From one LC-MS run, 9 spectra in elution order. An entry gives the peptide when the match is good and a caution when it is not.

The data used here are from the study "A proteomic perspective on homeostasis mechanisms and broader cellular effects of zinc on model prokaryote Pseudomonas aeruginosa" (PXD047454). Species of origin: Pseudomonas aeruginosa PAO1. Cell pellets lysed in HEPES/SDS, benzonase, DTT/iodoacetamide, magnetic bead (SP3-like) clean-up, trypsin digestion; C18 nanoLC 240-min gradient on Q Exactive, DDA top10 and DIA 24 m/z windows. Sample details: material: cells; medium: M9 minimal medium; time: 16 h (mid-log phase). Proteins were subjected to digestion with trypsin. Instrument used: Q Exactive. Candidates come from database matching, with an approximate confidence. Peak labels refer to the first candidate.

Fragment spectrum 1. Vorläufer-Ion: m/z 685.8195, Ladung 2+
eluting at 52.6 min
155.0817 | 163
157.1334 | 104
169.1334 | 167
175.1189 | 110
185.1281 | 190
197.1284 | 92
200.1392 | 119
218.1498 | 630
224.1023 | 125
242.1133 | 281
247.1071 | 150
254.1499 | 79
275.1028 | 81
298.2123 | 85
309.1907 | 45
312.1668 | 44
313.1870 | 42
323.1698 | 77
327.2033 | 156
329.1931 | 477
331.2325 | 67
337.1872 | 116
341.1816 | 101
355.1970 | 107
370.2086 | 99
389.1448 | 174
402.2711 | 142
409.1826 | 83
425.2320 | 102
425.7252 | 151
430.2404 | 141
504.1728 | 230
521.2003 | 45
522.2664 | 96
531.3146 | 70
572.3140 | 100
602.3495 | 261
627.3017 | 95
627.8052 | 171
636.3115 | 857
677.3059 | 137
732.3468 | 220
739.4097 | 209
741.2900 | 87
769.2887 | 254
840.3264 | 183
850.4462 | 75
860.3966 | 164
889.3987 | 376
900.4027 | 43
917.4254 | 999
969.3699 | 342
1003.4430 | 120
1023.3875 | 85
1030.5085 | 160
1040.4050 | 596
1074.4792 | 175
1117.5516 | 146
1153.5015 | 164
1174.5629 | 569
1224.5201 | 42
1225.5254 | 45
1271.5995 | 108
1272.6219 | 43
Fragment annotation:
mz,ion
200.14,y2-H2O
218.15,y2
247.11,a2
275.10,b2
331.23,y3
370.21,y7²⁺
389.14,b3
402.27,y4
409.18,int HAEA
425.23,y8-H2O²⁺
425.73,y8-NH3²⁺
504.17,b4
521.20,int YNDQ
531.31,y5
602.35,y6
677.31,precursor-NH3²⁺
739.41,y7
741.29,a6
769.29,b6
840.33,b7
850.45,y8-NH3
969.37,b8
1023.39,b9-NH3
1040.41,b9
1224.52,b11
1225.53,b11 M+1
Candidate sequences:
* [-17.0265]-QYNDQHAEAIAK (0.99)
Modified residues: cyclisation to pyroglutamate on the N-terminus; Elemental formula: C59H87N17O21; Precursor error: -1.3 ppm; Share of listed intensity explained: 38%; Source protein: Beta-ketodecanoyl-[acyl-carrier-protein] synthase (PA3286, Q9HYV7); Position in protein: 10-21; Precursor neutral mass: 1369.624 Da
Likely co-fragmented peptide: AIIANPNSSAEER, 2+, precursor 686.35. Ions: y1 175.12, b2 185.13, b3 298.21, y8 889.40, y9 1003.44, y10 1074.48

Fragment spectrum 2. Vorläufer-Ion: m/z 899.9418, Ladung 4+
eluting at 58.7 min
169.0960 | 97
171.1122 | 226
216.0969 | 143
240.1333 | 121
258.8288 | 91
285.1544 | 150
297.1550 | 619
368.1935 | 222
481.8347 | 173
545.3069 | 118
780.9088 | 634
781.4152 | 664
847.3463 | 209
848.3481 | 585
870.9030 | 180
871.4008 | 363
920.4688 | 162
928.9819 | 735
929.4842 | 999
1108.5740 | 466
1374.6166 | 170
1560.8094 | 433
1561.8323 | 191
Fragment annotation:
mz,ion
169.10,int PA
171.11,b2
216.10,int NT
240.13,int PAA
285.15,b3
297.16,int QPA
368.19,b4-H2O
545.31,y5
780.91,y14²⁺
781.42,y14²⁺ M+1
870.90,b16²⁺
871.40,b16²⁺ M+1
920.47,y17-NH3²⁺
928.98,y17²⁺
929.48,y17²⁺ M+1
1108.57,y10
1560.81,y14
Candidate sequences:
* AVNTEEDDKKDQPAAQPAQPLNQPHTIDAQAQK (0.60)
Precursor neutral mass: 3595.738 Da

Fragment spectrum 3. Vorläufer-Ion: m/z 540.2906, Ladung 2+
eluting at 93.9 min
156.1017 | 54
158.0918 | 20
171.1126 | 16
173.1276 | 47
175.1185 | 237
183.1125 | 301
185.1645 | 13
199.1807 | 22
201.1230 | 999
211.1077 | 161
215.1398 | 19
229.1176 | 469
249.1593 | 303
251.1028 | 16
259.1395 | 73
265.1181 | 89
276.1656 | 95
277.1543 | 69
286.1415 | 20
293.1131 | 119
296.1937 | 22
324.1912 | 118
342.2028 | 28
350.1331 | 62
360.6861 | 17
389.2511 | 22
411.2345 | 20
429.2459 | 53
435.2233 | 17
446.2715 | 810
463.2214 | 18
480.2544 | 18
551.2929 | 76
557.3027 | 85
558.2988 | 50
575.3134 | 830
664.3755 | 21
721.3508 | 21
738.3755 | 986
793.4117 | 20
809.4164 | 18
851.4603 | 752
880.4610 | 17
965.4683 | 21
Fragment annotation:
mz,ion
158.09,y1-NH3
171.11,int GL
175.12,y1
201.12,a2
211.11,b2-H2O
215.14,int LT
229.12,b2
249.16,int LY-CO
259.14,y2-NH3
265.12,int YE-CO
276.17,y2
277.15,int LY
293.11,int YE
324.19,b3-H2O
342.20,b3
350.13,int YEG
360.69,y6-H2O²⁺
389.25,y3
429.25,y4-NH3
446.27,y4
463.22,int LYEG
557.30,y5-H2O
575.31,y5
721.35,y6-NH3
738.38,y6
851.46,y7
Candidate sequences:
* EVLYEGLTR (0.99)
Modified residues: none; Elemental formula: C48H78N12O16; Precursor error: +0.7 ppm; Share of listed intensity explained: 89%; Source protein: Amino acid binding protein (PA4913, Q9HUQ0); Position in protein: 196-204; Precursor neutral mass: 1078.567 Da

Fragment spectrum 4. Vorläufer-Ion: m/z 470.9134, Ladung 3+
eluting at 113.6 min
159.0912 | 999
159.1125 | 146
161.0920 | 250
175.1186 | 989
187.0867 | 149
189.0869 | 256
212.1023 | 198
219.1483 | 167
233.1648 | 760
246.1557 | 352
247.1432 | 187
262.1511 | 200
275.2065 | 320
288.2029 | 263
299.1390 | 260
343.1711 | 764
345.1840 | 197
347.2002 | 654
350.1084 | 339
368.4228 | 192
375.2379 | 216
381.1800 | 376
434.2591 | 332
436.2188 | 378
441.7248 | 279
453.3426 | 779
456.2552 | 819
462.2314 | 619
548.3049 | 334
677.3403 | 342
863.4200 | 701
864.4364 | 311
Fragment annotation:
mz,ion
159.09,immonium W
161.09,a2
189.09,b2
275.21,y2
548.30,b5
677.34,y6
863.42,b7
Candidate sequences:
* TSVFIWEGTDKK (0.90)
Modified residues: none; Elemental formula: C65H99N15O20; Precursor error: -0.5 ppm; Share of listed intensity explained: 24%; Precursor neutral mass: 1409.718 Da

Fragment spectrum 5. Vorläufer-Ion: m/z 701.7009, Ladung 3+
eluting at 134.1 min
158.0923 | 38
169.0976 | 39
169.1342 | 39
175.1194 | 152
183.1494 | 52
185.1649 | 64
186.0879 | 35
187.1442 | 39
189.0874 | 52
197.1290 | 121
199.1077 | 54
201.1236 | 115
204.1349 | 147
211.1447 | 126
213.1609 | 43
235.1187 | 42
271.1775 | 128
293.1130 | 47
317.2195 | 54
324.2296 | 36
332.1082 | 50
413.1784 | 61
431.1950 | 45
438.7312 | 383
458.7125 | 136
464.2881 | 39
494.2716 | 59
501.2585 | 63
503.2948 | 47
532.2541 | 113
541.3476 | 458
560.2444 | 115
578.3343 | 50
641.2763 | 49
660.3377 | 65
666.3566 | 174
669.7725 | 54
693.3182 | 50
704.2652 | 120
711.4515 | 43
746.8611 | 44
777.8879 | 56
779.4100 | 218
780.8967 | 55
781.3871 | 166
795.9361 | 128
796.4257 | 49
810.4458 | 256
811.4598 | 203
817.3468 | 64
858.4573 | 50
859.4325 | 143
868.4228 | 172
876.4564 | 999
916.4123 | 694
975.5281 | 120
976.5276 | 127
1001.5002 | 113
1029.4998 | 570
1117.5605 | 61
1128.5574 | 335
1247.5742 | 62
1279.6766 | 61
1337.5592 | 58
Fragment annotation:
mz,ion
169.13,int VP-CO
185.16,a2
197.13,int VP
204.13,y2
213.16,b2
317.22,y3
413.18,int PSNN
438.73,y8²⁺
458.71,b9²⁺
464.29,y4
494.27,b5
560.24,int PSNNF
578.33,y5
779.41,y7
858.46,y8-H2O
859.43,y8-NH3
876.46,y8
916.41,b9
975.53,y9
976.53,y9 M+1
1001.50,a10
1029.50,b10
1128.56,b11
Candidate sequences:
* LVSGHSGYDIVVPSNNFLGK (0.99)
Modified residues: none; Elemental formula: C95H147N25O29; Precursor error: +0.6 ppm; Share of listed intensity explained: 56%; Source protein: Spermidine-binding periplasmic protein SpuE (spuE, Q9I6J0); Position in protein: 69-88; Precursor neutral mass: 2102.081 Da

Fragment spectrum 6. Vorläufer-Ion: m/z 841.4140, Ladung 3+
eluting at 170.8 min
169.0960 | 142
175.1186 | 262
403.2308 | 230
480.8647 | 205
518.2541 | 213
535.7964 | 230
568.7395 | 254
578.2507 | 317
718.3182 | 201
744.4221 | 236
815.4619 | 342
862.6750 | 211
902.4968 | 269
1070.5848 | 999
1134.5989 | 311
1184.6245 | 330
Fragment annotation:
mz,ion
169.10,int PA
175.12,y1
403.23,y3
518.25,y4
535.80,y10²⁺
568.74,b12-H2O²⁺
578.25,b6-H2O
718.32,b15-NH3²⁺
744.42,y6
815.46,y7
902.50,y8
1070.58,y10
1184.62,y11
Candidate sequences:
* QMGAAHASVADDLANPASAILDIDR (0.90)
Modified residues: none; Elemental formula: C105H172N32O38S; Precursor error: -1.2 ppm; Share of listed intensity explained: 85%; Source protein: Aspartate-semialdehyde dehydrogenase (asd, Q51344); Position in protein: 178-202; Precursor neutral mass: 2521.220 Da

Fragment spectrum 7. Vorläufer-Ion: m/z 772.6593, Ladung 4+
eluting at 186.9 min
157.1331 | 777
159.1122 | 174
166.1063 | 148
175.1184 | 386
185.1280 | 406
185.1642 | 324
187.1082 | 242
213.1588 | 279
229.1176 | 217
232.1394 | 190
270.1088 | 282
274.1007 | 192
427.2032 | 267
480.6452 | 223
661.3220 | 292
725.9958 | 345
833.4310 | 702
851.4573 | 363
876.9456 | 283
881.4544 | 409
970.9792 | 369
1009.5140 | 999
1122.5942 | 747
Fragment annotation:
mz,ion
157.13,a2
175.12,y1
185.13,b2
185.16,int VL-CO
213.16,int VL
270.11,int PGD
427.20,y3
851.46,b9
881.45,y8
1009.51,y9
1122.59,y10
Candidate sequences:
* ALGQPGDVLLAISTSGNSANVIQAIQAAHDR (0.60)
Precursor neutral mass: 3086.608 Da

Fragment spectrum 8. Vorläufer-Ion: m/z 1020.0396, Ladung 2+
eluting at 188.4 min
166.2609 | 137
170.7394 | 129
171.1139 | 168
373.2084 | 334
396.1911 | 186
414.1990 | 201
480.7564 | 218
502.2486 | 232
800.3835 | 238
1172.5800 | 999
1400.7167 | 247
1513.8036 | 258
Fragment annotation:
mz,ion
171.11,b2
373.21,y3
396.19,b5-H2O
414.20,b5
502.25,y4
1172.58,y10
Candidate sequences:
* VAAGDILNLPMELSIEPEK (0.90)
Modified residues: none; Elemental formula: C90H151N21O30S; Precursor error: -0.5 ppm; Share of listed intensity explained: 63%; Source protein: Probable ferredoxin (PA1551, Q9I3G6); Position in protein: 419-437; Precursor neutral mass: 2038.065 Da

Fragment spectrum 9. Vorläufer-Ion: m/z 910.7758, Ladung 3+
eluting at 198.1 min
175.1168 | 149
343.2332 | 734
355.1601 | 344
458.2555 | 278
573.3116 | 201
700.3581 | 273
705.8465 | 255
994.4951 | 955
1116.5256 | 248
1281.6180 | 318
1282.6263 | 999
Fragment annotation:
mz,ion
343.23,y3
355.16,int PEQ
458.26,y4
700.36,y6
994.50,y8
1116.53,b10
1281.62,y11
Candidate sequences:
* EAFSVDLPEQYAVGMVFFNQDPVK (0.90)
Modified residues: none; Elemental formula: C126H184N28O38S; Precursor error: +0.3 ppm; Share of listed intensity explained: 66%; Source protein: Glutamate synthase [NADPH] large chain (gltB, Q9HUD5); Position in protein: 75-98; Precursor neutral mass: 2729.306 Da